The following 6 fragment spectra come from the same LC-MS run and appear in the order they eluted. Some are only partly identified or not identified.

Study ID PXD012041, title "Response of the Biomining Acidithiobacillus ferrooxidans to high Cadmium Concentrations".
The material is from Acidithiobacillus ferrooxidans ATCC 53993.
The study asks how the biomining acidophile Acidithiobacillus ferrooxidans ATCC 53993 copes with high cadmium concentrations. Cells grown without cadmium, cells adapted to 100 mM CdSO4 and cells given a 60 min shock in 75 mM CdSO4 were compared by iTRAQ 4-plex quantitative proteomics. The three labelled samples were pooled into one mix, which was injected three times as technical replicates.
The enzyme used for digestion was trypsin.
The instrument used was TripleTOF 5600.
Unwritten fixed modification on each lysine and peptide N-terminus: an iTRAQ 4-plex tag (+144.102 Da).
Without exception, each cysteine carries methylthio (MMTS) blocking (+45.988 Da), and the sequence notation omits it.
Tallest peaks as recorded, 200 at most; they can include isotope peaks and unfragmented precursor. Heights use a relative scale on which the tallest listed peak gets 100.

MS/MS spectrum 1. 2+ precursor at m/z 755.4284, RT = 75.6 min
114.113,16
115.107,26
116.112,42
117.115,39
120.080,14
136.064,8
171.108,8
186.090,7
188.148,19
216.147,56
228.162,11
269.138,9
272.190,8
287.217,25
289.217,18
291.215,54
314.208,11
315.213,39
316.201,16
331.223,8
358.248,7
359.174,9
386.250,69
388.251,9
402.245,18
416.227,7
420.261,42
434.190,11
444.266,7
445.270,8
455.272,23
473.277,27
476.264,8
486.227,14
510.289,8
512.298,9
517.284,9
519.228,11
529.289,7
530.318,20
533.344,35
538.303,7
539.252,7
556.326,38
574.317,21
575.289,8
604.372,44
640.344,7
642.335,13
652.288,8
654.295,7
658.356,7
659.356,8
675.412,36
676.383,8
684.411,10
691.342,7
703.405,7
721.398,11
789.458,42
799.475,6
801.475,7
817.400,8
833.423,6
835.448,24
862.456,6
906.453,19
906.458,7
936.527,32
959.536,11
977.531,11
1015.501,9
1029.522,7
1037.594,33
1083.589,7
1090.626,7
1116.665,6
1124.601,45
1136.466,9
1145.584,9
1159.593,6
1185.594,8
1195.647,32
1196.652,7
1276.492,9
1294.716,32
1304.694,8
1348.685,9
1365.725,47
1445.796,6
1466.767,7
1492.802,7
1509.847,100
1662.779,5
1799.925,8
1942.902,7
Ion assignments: none made
Candidate sequences: no confident match

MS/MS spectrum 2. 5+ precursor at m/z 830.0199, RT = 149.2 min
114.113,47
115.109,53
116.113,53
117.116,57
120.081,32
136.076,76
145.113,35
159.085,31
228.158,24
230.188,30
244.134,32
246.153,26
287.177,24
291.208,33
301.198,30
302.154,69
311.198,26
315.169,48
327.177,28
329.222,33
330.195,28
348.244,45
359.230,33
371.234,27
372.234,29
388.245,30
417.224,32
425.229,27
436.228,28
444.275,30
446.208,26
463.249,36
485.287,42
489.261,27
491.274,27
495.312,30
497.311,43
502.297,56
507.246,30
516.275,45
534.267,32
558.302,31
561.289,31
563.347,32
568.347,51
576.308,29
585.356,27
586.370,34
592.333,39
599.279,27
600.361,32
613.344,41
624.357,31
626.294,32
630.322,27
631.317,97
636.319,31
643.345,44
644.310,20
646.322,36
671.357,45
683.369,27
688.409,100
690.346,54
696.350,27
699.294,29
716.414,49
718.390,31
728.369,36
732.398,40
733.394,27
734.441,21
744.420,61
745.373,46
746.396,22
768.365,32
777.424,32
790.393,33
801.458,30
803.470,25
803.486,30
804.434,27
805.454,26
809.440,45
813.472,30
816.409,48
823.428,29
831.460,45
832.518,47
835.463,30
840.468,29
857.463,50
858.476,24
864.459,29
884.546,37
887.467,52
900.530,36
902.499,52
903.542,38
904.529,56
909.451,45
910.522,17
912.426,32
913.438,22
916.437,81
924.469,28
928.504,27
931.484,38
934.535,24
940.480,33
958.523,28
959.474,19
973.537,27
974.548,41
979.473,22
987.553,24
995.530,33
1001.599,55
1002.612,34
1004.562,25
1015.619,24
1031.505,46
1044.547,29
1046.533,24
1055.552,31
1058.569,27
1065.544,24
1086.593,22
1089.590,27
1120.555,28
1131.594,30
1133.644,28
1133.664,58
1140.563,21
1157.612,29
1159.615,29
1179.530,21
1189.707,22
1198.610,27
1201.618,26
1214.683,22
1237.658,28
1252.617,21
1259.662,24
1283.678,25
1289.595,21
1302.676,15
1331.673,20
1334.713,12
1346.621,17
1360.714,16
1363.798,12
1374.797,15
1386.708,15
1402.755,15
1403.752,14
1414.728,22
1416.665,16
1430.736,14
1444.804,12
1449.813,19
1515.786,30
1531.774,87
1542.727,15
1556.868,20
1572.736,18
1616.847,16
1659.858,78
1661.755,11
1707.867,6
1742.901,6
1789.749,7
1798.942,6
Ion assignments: none made
Candidate sequences: none found

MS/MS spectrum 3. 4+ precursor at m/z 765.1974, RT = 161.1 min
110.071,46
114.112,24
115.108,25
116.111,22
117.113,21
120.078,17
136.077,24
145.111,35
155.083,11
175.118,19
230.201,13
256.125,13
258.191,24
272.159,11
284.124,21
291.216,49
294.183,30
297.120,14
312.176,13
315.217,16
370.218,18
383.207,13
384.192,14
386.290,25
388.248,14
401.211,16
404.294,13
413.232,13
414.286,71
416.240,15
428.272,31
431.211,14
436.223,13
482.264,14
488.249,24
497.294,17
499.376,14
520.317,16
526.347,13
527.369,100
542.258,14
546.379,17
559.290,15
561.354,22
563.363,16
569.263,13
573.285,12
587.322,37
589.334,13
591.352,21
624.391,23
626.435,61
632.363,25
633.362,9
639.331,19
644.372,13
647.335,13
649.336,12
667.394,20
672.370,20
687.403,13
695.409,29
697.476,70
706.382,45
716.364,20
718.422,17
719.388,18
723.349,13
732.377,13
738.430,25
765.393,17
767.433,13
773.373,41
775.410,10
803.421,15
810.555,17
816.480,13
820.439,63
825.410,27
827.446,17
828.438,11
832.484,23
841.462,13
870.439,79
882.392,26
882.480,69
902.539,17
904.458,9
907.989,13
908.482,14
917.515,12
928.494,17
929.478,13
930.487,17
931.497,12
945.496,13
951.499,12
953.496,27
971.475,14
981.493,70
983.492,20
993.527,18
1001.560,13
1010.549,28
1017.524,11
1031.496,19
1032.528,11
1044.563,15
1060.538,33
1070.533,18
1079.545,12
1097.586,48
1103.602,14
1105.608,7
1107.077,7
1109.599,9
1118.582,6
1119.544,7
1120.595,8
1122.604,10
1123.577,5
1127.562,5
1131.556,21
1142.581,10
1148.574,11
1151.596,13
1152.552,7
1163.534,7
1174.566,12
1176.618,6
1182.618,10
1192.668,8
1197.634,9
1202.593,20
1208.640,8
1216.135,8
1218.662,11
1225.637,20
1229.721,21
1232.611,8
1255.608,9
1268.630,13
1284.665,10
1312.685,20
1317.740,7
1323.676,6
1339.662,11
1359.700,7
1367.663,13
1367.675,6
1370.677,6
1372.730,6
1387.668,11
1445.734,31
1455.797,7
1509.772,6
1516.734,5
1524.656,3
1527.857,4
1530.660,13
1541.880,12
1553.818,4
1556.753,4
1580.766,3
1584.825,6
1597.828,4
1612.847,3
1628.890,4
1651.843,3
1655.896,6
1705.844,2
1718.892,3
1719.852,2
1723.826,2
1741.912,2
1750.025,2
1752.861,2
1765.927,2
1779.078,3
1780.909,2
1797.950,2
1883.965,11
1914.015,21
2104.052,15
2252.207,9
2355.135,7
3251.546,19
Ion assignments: none made
Candidate sequences: unassigned

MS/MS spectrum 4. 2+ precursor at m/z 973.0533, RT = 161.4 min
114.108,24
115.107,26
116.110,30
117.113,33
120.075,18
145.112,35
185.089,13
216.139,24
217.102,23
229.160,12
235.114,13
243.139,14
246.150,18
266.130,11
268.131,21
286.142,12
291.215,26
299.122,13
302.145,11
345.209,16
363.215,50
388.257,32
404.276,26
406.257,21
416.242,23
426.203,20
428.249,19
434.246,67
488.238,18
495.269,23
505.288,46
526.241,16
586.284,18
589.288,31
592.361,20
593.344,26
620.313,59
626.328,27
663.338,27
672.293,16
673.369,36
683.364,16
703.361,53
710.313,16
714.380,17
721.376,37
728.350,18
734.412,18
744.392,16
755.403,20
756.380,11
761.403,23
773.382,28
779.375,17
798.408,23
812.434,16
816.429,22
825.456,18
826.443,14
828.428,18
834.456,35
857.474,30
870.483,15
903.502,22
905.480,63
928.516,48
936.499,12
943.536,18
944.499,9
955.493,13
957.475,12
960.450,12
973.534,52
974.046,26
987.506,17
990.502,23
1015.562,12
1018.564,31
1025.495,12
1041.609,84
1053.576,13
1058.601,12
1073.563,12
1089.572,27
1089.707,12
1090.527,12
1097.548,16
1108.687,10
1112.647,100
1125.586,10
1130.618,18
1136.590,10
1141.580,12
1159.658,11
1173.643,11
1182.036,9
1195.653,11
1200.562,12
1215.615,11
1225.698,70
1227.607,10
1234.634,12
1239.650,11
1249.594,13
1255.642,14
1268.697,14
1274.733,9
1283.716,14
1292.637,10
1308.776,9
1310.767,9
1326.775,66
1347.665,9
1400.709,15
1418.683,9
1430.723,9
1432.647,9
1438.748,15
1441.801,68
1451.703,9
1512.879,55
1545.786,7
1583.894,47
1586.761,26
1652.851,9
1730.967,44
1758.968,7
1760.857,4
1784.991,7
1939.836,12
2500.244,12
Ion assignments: none made
Candidate sequences: no confident match

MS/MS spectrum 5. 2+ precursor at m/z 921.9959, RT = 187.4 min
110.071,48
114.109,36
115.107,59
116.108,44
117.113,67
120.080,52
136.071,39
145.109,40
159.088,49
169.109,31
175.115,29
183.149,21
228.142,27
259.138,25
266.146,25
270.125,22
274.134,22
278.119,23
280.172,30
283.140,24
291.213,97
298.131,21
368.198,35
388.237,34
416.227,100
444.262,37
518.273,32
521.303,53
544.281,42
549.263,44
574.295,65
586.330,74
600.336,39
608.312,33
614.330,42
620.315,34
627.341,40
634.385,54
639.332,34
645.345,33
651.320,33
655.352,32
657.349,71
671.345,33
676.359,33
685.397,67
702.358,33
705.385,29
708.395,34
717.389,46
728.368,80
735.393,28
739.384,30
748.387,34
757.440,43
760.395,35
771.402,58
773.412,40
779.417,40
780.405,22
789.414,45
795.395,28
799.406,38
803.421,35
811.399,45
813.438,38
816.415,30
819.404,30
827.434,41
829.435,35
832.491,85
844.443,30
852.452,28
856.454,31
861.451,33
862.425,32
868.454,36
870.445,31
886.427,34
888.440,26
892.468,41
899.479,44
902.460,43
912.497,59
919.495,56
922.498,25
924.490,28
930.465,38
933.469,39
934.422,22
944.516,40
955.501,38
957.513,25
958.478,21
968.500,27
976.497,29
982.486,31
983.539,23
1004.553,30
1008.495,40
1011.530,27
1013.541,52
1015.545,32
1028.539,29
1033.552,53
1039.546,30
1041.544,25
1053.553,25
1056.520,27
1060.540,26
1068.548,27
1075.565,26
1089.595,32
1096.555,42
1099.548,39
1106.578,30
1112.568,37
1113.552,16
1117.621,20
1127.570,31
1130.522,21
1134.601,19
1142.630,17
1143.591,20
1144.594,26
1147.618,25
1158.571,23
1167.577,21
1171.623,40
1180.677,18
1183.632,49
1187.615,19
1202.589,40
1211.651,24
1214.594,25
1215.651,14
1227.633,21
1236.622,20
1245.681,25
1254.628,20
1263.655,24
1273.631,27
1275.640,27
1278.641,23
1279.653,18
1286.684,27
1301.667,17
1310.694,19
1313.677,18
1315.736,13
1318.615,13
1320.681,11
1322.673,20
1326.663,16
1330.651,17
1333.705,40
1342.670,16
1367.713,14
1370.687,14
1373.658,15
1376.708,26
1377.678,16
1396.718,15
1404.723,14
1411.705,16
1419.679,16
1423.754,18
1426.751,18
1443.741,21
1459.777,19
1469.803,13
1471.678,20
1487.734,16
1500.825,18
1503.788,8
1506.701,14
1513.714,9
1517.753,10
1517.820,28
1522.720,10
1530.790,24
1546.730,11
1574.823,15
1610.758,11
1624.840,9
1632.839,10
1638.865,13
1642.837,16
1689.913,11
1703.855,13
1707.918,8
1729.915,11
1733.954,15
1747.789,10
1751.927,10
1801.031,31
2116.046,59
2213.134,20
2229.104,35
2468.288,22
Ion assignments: none made
Candidate sequences: no confident match

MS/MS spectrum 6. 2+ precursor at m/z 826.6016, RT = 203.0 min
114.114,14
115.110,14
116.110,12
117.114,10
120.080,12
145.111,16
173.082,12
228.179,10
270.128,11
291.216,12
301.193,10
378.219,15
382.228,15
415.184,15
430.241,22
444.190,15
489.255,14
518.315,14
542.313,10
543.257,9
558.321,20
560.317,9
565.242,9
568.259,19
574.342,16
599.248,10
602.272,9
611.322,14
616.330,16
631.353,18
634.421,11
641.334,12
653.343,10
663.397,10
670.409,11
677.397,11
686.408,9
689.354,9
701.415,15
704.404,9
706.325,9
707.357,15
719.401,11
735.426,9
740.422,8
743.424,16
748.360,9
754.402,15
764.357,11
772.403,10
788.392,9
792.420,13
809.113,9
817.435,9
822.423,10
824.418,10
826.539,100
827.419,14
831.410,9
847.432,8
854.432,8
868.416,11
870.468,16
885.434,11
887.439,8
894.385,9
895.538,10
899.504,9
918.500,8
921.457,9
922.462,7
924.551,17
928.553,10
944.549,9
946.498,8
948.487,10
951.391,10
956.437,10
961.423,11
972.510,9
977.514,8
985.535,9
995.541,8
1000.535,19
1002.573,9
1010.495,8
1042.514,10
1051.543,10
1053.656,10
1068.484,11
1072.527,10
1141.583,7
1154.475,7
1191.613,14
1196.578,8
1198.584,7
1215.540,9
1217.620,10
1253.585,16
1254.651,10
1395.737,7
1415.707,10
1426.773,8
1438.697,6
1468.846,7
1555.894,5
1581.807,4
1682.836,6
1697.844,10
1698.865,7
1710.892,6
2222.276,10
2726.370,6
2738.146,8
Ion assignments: none made
Candidate sequences: unknown